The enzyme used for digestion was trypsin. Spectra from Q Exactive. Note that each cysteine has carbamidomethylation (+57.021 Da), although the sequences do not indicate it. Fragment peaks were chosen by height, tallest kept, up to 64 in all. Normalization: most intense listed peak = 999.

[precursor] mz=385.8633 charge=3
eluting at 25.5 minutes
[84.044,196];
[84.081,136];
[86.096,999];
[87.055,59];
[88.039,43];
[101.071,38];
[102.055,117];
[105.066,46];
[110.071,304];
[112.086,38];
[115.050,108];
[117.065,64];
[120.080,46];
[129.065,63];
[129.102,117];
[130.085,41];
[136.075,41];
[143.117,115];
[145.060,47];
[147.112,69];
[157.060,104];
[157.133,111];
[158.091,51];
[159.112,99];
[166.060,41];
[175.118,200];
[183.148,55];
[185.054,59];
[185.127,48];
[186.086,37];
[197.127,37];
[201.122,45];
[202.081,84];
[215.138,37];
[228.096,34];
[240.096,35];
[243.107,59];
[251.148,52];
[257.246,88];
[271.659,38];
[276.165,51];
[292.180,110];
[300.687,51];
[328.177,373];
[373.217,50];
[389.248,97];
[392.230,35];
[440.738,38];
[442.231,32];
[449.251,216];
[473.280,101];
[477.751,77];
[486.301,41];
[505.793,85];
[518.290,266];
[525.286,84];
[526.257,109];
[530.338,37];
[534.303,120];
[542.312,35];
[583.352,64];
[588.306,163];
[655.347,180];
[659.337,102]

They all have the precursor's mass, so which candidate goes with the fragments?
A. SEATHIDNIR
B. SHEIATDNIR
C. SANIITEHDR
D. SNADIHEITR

D (SNADIHEITR).

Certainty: firm, 99%
Peaks accounted for:
84.044 immonium E-H2O
86.096 immonium L/I
87.055 immonium N
88.039 immonium D
102.055 immonium E
110.071 immonium H
112.086 immonium R-NH3
158.091 y_1-NH3
175.118 y_1
185.054 b_2-NH3
186.086 int. NA
197.127 int. IT-H2O
202.081 b_2
215.138 int. IT
251.148 int. IH
276.165 y_2
328.177 y_5^2+
389.248 y_3
442.231 y_7^2+
477.751 y_8^2+
518.290 y_4
526.257 y_9-NH3^2+
655.347 y_5